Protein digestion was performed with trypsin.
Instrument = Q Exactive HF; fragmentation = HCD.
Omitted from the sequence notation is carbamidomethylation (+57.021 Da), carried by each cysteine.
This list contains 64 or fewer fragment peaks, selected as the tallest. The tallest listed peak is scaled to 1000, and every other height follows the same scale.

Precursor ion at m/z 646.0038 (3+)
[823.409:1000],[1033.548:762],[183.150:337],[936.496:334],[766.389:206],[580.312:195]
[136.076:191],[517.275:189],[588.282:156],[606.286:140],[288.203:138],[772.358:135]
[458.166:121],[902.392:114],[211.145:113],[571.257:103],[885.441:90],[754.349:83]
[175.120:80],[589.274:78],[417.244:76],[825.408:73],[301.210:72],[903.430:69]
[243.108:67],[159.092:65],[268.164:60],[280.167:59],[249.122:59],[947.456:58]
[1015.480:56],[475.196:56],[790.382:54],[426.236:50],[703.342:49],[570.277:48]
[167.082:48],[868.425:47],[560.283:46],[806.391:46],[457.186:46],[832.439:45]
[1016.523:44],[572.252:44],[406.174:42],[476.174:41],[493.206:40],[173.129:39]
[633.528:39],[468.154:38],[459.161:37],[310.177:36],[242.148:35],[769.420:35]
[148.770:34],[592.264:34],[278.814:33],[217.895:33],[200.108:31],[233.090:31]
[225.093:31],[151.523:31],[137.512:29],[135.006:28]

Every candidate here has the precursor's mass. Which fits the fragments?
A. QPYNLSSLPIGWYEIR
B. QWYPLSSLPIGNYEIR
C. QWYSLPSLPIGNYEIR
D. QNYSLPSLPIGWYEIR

D. Matches (b and y ions) = 11 for A, 4 for B, 4 for C and 15 for D.

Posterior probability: 99%
Fragment ions: 175.12 y1; 288.20 y2; 417.24 y3; 580.31 y4; 766.39 y5; 823.41 y6; 936.50 y7; 1033.55 y8; 517.28 y8++; 243.11 b2; 406.17 b3; 493.21 b4; 606.29 b5; 703.34 b6; 790.38 b7; 806.39 y6-NH3; 1016.52 y8-NH3; 475.20 b4-H2O; 476.17 b4-NH3; 588.28 b5-H2O; 772.36 b7-H2O; 885.44 b8-H2O; 183.15 internal LP-CO; 211.15 internal LP; 268.16 internal PIG; 136.08 immonium Y; 159.09 immonium W